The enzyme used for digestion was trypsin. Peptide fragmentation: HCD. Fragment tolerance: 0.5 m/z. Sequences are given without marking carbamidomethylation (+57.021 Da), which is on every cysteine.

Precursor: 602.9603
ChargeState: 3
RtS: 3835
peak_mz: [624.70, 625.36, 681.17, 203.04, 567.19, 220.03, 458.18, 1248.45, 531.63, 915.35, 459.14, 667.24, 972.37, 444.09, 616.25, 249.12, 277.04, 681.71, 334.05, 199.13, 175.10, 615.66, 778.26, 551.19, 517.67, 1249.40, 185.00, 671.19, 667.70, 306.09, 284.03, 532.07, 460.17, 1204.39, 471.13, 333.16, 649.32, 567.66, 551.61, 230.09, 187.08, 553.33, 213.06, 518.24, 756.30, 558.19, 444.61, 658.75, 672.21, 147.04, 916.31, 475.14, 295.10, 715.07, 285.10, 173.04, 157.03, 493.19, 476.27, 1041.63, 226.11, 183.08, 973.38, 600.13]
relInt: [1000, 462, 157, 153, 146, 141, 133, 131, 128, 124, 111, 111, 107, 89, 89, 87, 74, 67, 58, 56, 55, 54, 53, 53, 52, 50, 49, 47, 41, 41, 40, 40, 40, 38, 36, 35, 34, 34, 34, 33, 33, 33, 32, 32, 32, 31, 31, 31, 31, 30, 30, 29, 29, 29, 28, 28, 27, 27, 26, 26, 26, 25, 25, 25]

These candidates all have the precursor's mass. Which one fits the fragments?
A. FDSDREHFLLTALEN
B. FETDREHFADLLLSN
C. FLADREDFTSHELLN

B

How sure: 99%
Fragment matches:
mz,ion
624.70,b10^2
681.17,b11^2
203.04,y2-17
567.19,b9^2
220.03,y2
458.18,b7^2
1248.45,b10
531.63,b8^2
915.35,b7
616.25,b10-17^2 or b10-18^2
249.12,a2
277.04,b2
778.26,b6
1249.40,b10 isotope
333.16,y3
916.31,b7 isotope
475.14,b4-18
493.19,b4